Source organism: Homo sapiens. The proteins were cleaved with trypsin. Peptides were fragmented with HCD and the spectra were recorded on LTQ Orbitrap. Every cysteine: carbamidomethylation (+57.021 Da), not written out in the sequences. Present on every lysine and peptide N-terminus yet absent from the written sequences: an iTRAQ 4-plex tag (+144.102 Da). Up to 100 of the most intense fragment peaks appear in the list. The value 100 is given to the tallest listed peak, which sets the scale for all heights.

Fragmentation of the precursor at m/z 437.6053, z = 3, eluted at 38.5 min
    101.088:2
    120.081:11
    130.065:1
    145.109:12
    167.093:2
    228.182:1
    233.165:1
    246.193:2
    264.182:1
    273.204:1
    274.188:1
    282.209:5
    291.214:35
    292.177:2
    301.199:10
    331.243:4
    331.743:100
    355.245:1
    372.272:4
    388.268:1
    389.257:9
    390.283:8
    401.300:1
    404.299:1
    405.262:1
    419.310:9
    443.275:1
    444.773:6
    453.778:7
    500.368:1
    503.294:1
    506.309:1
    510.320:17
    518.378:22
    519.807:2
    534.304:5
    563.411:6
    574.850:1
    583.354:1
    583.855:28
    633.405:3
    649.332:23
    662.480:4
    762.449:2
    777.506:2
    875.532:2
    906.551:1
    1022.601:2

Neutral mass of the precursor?
1309.794 Da, the result of (m/z minus 1.00728) times 3.

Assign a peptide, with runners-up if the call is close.
FLEDVKK
Match confidence: firm, 99%

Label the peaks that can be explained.
| m/z | ion |
|---|---|
| 331.743 | y3^2 |
| 291.214 | y1 |
| 649.332 | b4 |
| 510.320 | y6^2 |
| 145.109 | tag ion |
| 120.081 | imm. F |
| 389.257 | y4^2 |
| 453.778 | y5^2 |
| 444.773 | y5-H2O^2 |
| 563.411 | y2 |
| 282.209 | y2^2 |
| 534.304 | b3 |
| 372.272 | internal VK |
| 662.480 | y3 |
| 292.177 | b1 |
| 777.506 | y4 |
| 906.551 | y5 |
| 405.262 | b2 |
| 264.182 | a1 |
| 506.309 | a3 |
| 274.188 | y1-NH3 |
| 273.204 | y1-H2O |